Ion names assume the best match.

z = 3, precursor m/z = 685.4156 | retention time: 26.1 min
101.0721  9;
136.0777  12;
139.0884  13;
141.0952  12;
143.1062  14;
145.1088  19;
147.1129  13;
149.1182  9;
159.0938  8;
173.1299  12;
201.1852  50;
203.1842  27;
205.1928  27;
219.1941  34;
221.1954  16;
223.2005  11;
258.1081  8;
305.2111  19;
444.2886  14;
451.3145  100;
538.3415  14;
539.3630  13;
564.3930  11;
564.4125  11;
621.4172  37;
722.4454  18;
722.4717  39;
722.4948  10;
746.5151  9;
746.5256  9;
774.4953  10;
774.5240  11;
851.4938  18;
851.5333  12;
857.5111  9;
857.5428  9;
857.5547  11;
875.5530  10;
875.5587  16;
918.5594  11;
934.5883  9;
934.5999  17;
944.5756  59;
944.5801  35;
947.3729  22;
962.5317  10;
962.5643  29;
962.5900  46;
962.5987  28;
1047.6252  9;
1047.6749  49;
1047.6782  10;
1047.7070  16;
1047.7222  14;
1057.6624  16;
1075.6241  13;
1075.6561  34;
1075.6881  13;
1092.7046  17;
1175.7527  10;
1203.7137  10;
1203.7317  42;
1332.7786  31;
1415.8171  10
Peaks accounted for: 451.31 = y1 +K(itraq8), 564.39 = y2 +L, 621.42 = y3 +G, 722.47 = y4 +T, 774.52 = b4, 875.56 = b5 +T, 962.59 = b6 +S, 1075.69 = b7 +L, 538.34 = b7(2+), 1203.73 = b8 +Q, 1332.78 = b9 +E, 962.53 = y6-NH3, 1075.62 = y7-NH3, 857.55 = b5-H2O, 944.58 = b6-H2O, 1057.66 = b7-H2O, 1415.82 = b10-H2O, 746.52 = a4, 934.60 = a6, 1047.68 = a7, 101.07 = Imm-Q, 305.21 = whole tag
Leading candidate: (itraq8)-RLTVTSLQETGLK(itraq8)
Assignment confidence: very strong, 99%
PTMs: an iTRAQ 8-plex tag on the N-terminus and an iTRAQ 8-plex tag on K13 | Formula: C76[13C]14H160N24[15N]2O27 | Error: -5.2 ppm | Matched intensity: 41% | Backbone bonds with an ion: 9 of 12 | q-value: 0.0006 | Protein: Calponin-homology (CH) domain-containing protein (FLNC, A0ABI7X0H7) | Taxon: Felis catus | Observed mass: 2053.225 Da

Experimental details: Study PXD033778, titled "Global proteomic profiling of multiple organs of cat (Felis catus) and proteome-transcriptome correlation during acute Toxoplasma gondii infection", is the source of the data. Species of origin: Felis catus. Tissue lysed in urea/thiourea, trypsin digestion, 8-plex iTRAQ labelling, SCX into 20 fractions, nanoLC on C18, TripleTOF 5600 data-dependent acquisition. Sample conditions: time: 7 days post-infection. The protein sample was treated with trypsin for digestion. The mass spectrometer was TripleTOF 5600.